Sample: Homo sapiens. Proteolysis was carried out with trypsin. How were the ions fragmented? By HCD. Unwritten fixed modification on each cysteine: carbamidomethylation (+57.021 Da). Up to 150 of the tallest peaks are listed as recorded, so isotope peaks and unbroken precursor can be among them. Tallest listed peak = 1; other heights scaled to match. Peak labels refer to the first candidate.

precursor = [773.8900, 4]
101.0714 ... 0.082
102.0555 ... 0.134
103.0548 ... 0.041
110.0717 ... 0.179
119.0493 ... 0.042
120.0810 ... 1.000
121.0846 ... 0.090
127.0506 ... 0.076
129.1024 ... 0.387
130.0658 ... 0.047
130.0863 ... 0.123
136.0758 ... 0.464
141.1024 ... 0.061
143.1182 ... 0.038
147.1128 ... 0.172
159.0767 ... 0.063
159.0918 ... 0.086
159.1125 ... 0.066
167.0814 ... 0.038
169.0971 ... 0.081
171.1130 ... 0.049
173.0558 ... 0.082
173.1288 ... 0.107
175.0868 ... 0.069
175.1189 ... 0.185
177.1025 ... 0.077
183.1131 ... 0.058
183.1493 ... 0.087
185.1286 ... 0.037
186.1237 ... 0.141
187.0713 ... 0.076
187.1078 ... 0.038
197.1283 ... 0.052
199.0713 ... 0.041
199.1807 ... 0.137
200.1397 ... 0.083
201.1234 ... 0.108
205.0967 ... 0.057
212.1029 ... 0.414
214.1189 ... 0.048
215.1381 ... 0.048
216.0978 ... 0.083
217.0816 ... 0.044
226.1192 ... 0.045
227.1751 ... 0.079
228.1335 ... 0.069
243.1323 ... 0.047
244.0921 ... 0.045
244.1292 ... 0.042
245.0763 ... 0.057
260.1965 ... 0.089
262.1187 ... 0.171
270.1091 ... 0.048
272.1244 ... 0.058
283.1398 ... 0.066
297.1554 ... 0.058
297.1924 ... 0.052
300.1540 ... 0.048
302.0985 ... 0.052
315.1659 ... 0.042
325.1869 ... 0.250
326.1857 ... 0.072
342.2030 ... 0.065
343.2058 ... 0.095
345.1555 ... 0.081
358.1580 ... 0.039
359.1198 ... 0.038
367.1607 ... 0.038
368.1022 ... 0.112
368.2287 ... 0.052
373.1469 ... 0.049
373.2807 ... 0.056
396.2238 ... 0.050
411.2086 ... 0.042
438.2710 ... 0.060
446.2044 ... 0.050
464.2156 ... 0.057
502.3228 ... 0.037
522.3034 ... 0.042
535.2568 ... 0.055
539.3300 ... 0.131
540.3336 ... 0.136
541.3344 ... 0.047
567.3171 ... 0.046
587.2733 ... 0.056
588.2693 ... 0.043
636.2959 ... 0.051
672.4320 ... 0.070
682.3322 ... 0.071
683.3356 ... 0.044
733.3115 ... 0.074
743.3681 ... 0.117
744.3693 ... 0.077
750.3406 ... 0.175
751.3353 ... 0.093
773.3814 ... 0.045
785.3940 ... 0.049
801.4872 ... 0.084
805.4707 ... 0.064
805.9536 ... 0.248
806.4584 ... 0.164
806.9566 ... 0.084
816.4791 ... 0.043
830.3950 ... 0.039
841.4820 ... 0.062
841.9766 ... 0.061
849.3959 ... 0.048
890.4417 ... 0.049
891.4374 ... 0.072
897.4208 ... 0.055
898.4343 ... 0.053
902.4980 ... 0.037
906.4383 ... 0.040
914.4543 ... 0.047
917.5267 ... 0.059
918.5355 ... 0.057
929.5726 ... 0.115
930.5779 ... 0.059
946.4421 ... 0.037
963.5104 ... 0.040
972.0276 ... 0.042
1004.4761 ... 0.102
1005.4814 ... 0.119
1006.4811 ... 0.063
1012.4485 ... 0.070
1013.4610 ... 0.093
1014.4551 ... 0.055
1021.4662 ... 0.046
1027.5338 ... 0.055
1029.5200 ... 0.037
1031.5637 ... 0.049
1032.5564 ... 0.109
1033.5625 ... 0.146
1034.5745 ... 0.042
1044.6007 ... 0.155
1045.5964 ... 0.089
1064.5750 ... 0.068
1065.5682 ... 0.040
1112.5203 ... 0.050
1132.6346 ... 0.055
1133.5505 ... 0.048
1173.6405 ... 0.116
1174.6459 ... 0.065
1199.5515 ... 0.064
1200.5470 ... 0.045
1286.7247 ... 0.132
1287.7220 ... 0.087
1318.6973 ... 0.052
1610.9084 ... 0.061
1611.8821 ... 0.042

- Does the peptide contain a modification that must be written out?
  Yes, specifically deamidation on N21.

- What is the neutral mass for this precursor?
  Neutral mass: 3091.531 Da; formula: (m/z − 1.00728) × 4.

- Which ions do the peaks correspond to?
  immonium E	102.0555
immonium F	120.0810
immonium F iso1	121.0846
y1-H2O+	129.1024
y1-NH3+	130.0863
immonium Y	136.0758
y1+	147.1128
internal-EGG	244.0921
y2+	260.1965
internal-GGF	262.1187
internal-VGD	272.1244
internal-APN	283.1398
internal-EGL	300.1540
internal-GDE	302.0985
internal-KDA	315.1659
internal-PNI	325.1869
internal-GDEG	359.1198
b7-NH3++	367.1607
y3+	373.2807
internal-APNI	396.2238
internal-PNIL	438.2710
b4-H2O+	446.2044
b4+	464.2156
y4+	502.3228
b5+	535.2568
internal-PNILE	567.3171
b6+	636.2959
y6+	672.4320
b7-NH3+	733.3115
b7+	750.3406
y7+	801.4872
y14++	805.9536
y14++ iso1	806.4584
y14++ iso2	806.9566
y15++	841.4820
y15++ iso1	841.9766
b8+	849.3959
b9+	906.4383
y8+	929.5726
y8+ iso1	930.5779
y18-NH3++	963.5104
y18++	972.0276
b10+	1021.4662
y19-H2O++	1027.5338
y9+	1044.6007
y9+ iso1	1045.5964
y10+	1173.6405
y10+ iso1	1174.6459
y11+	1286.7247
y11+ iso1	1287.7220
y14+	1610.9084

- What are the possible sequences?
  YGKDATNVGDEGGFAPNILEN(+0.98)KEGLELLK [99%]
Probable second peptide in the scan: SVREDGVFNISVDNTCSLFR [z=3] - y1+ 175.1189, b2+ 187.1078, y4+ 522.3034, y5+ 682.3322, b7+ 743.3681, b8+ 890.4417, b9+ 1004.4761, y8+ 1012.4485